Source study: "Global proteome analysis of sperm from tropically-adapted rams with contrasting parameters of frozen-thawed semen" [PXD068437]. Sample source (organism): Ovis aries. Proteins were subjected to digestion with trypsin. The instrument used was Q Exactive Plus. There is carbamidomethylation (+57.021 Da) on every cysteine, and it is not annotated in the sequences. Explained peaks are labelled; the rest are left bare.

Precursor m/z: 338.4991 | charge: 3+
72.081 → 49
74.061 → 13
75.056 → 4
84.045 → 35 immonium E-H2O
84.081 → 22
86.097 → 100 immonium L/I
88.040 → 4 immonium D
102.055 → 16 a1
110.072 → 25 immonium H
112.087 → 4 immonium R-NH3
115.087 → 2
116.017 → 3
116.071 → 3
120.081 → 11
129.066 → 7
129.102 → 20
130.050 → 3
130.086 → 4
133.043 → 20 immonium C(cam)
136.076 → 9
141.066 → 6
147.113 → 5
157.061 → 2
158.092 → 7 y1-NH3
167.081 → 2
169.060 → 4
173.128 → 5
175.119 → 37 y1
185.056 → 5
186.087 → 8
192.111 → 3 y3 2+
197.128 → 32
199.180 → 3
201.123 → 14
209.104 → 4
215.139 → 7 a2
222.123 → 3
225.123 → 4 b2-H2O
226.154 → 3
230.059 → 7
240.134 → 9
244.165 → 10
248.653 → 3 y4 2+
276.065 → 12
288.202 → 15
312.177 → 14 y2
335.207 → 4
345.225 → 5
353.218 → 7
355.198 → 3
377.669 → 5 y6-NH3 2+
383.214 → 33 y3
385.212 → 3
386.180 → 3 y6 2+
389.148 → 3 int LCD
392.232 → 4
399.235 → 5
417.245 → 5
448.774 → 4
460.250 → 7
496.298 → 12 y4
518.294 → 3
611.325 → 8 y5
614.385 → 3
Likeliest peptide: ELCDIAHR [0.99]
Molecular formula: C41H68N14O14S
Theoretical neutral mass: 1012.4760 Da
Bonds covered: 6 of 7
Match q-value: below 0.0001
Neutral mass: 1012.475 Da
Residues whose order the peaks leave open: E1-L2